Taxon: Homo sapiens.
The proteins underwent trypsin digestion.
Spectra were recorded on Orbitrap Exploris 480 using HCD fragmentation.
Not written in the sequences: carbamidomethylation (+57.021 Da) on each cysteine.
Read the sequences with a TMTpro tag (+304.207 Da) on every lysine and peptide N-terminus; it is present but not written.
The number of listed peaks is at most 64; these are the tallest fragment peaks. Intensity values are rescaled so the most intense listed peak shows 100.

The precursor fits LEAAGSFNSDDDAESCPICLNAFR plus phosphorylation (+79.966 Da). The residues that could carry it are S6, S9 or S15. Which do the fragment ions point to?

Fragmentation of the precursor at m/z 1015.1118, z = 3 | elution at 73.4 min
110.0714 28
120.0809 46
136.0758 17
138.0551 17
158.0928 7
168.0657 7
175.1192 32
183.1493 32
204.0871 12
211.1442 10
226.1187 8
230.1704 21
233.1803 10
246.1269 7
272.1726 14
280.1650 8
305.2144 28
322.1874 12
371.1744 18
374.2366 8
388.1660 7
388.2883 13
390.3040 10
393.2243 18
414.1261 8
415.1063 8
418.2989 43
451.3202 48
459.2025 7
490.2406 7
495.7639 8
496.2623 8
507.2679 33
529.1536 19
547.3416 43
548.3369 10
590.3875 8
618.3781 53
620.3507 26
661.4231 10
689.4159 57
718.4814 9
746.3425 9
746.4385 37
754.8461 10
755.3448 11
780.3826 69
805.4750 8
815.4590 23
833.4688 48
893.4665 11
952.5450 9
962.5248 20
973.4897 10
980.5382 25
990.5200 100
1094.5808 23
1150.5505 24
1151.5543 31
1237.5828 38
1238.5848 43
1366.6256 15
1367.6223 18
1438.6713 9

The residue carrying it is S9: LEAAGSFNS[Phospho]DDDAESCPICLNAFR. With the modification on S9 there is a fit to b6 at 833.4688, b7 at 980.5382 and b8 at 1094.5808; with it on S6 there is not. Placement on S9 fits y10 at 1237.5828 and y11 at 1366.6256; placement on S15 does not.

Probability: 99%
Labelled peaks: [(990.5200, "y8"), (780.3826, "y6"), (689.4159, "b4"), (618.3781, "b3"), (833.4688, "b6"), (120.0809, "imm. F"), (418.2989, "b1"), (547.3416, "b2"), (1238.5848, "y10 iso1"), (1237.5828, "y10"), (746.4385, "b5"), (507.2679, "y4"), (183.1493, "internal-PI-CO"), (175.1192, "y1"), (1151.5543, "y9 iso1"), (305.2144, "tag ion"), (620.3507, "y5"), (980.5382, "b7"), (1150.5505, "y9"), (815.4590, "b6-H2O"), (1094.5808, "b8"), (962.5248, "b7-H2O"), (371.1744, "internal-CPI"), (393.2243, "y3"), (1367.6223, "y11 iso1"), (1366.6256, "y11"), (322.1874, "y2"), (893.4665, "y7"), (211.1442, "internal-PI"), (390.3040, "a1"), (973.4897, "y8-NH3"), (661.4231, "a4"), (952.5450, "a7"), (590.3875, "a3"), (805.4750, "a6"), (496.2623, "y8²⁺ iso1"), (495.7639, "y8²⁺"), (388.1660, "internal-CLN"), (490.2406, "y4-NH3"), (158.0928, "y1-NH3"), (459.2025, "internal-CLNA")]